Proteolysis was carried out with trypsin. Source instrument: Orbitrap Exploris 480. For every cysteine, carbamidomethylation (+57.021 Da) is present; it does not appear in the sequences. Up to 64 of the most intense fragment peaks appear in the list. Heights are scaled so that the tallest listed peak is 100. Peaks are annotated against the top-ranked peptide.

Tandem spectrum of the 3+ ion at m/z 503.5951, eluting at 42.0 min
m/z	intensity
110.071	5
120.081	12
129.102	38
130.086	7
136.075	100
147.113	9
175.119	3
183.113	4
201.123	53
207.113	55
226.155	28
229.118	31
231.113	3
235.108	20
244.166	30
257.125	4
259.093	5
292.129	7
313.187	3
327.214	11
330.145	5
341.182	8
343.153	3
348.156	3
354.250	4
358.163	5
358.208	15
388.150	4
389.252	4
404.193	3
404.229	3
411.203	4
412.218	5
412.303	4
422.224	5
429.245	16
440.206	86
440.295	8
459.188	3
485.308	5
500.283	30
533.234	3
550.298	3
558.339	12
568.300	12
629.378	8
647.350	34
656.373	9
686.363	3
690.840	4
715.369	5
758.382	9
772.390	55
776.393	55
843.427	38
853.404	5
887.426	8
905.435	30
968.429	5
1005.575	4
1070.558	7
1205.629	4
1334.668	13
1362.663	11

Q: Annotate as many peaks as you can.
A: 147.113 [y1 +K] | 853.404 [y6] | 968.429 [y7 +D] | 327.214 [b3 +RGL] | 440.295 [b4 +I] | 656.373 [b6 +TD] | 1070.558 [b9 +EER] | 1362.663 [b11 +YE] | 129.102 [y1-H2O] | 130.086 [y1-NH3] | 1334.668 [y11-H2O] | 412.303 [a4] | 136.075 [Imm-Y]

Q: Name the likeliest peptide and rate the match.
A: RGLITDEERYEK - 0.99

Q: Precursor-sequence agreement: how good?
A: Referenced to the computed m/z of 503.5950, the error is +0.3 ppm.